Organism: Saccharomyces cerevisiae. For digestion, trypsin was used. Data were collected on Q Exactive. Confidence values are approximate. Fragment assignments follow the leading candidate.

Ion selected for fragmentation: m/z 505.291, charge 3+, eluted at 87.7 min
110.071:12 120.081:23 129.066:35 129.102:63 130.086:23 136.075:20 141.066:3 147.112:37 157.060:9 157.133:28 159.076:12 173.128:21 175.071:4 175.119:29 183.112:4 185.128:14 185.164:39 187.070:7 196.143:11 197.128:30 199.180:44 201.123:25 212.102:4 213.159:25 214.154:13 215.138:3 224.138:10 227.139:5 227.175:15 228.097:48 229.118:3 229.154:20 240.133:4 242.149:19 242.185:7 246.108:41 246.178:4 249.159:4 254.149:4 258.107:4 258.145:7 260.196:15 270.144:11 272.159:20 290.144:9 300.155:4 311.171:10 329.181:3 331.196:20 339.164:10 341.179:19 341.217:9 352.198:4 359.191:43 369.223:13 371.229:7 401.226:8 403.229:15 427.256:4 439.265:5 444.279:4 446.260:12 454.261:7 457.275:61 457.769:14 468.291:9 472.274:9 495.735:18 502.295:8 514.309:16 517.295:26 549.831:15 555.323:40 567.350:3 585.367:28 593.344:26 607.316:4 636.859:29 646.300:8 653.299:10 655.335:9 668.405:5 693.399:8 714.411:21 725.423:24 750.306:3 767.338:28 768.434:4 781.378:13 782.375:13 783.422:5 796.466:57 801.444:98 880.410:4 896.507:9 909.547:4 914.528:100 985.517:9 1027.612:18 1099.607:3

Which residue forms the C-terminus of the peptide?
Lysine, written K.

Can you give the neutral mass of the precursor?
1512.851 Da, from (m/z − 1.00728) × 3.

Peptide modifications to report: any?
None.

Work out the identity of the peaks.
129.07 is b2, 129.10 is y1-H2O, 130.09 is y1-NH3, 147.11 is y1, 214.15 is a3, 224.14 is b3-H2O, 228.10 is internal SSA-H2O, 229.15 is y2-NH3, 242.15 is b3, 246.11 is internal SSA, 246.18 is y2, 254.15 is internal ALS-H2O, 272.16 is internal ALS, 311.17 is b4-H2O, 329.18 is b4, 359.19 is internal ALSS, 401.23 is y7++, 439.27 is y4-H2O, 457.28 is y4, 457.77 is y8++, 514.31 is y9++, 549.83 is y10++, 585.37 is y5, 593.34 is y11++, 636.86 is y12++, 693.40 is y13++, 714.41 is y6, 801.44 is y7, 914.53 is y8, 1027.61 is y9

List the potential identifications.
GALSSAILSEKPNVK [99%]

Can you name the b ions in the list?
b2, b3 and b4.